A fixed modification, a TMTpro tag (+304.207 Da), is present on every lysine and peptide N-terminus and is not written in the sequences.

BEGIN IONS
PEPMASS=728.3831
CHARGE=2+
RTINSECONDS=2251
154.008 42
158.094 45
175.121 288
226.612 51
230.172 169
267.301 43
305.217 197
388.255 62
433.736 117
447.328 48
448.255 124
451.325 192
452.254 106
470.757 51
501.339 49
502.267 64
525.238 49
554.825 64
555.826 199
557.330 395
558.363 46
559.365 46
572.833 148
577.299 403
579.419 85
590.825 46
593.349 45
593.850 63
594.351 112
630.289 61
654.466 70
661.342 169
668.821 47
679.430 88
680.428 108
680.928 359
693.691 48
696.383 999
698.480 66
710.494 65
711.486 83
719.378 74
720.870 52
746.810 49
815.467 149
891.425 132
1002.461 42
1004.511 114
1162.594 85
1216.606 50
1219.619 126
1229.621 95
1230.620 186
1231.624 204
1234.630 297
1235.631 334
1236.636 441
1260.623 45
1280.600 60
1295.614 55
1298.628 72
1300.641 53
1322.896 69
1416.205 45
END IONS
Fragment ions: precursor-64^2+ (696.383) | y5 (577.299) | y1 (175.121) | whole tag (305.217) | b6-64 (815.467) | y9 (891.425) | y4 (448.255) | y10 (1004.511) | b1 (452.254) | precursor-18^2+ (719.378) | b2-64 (501.339) | b3-64 (558.363) | y1-17 (158.094)
Best candidate: M[Oxidation]LGAADESSVR
Assignment confidence: 0.99
Molecular formula: C53[13C]7H103N15[15N]2O22S | Monoisotopic mass: 1454.7360 Da | Error: +10.8 ppm | Matched intensity: 33% | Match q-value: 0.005

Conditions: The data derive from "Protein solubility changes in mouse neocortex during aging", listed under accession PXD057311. Sample source (organism): Mus musculus. Conditions of this sample: run type: fraction series; material: neocortex; fraction: basic pH fraction 42. Peptides were produced with trypsin as the protease. The instrument was Orbitrap Exploris 480, and the fragmentation method was HCD.